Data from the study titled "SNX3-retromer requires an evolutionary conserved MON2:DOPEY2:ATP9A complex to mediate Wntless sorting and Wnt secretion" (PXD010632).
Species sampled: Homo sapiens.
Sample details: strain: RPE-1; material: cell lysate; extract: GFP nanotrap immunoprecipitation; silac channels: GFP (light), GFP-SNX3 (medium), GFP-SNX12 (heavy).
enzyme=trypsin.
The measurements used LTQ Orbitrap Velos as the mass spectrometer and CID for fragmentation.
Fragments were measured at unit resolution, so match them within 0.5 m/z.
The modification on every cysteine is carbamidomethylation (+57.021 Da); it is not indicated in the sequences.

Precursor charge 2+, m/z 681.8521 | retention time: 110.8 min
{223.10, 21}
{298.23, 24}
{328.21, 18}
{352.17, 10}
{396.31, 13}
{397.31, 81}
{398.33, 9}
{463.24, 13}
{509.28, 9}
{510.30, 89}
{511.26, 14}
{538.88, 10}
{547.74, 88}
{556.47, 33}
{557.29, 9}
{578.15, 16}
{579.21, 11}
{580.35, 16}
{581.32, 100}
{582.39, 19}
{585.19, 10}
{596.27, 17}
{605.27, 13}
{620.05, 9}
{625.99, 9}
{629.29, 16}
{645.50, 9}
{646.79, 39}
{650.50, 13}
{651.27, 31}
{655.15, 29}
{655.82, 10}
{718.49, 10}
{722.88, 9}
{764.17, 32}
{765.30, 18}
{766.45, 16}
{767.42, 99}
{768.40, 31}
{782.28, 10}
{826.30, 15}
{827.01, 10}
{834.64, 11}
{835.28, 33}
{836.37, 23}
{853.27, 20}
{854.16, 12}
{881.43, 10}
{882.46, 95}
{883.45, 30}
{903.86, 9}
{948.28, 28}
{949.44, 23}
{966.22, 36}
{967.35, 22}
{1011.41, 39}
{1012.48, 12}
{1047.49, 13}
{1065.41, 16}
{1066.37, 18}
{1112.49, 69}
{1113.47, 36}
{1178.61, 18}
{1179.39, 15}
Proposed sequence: SYTEDWAIVIR[Label:13C(6)15N(4)]
Probability correct: 99%
Alternative assignments: -
Modifications: a heavy SILAC label on R11
Chemical formula: C56[13C]6H93N11[15N]4O19
Calculated monoisotopic mass: 1361.6855 Da
Matched intensity: 63%
Source protein: Dedicator of cytokinesis protein 7 (DOCK7, Q96N67)
Position in protein: 119-129
Taxon: Homo sapiens
Residues the ladder does not order: S1-Y2
Ions assigned: {"y5": 581.32, "y6": 767.42, "y7": 882.46, "y4": 510.30, "y3": 397.31, "y9": 1112.49, "y8": 1011.41, "y9 13C": 1113.47, "b8": 966.22, "b7-H2O": 835.28, "y6 13C": 768.40, "y7 13C": 883.45, "b8-H2O": 948.28, "y2": 298.23, "b7-H2O 13C": 836.37, "b8 13C": 967.35, "a2": 223.10, "b7": 853.27, "y5 13C": 582.39, "b10": 1178.61, "b5": 596.27, "b9": 1065.41, "b5-H2O": 578.15, "y4 13C": 511.26, "b9-H2O": 1047.49, "y8 13C": 1012.48, "b7 13C": 854.16, "b3": 352.17, "b6": 782.28, "y3 13C": 398.33}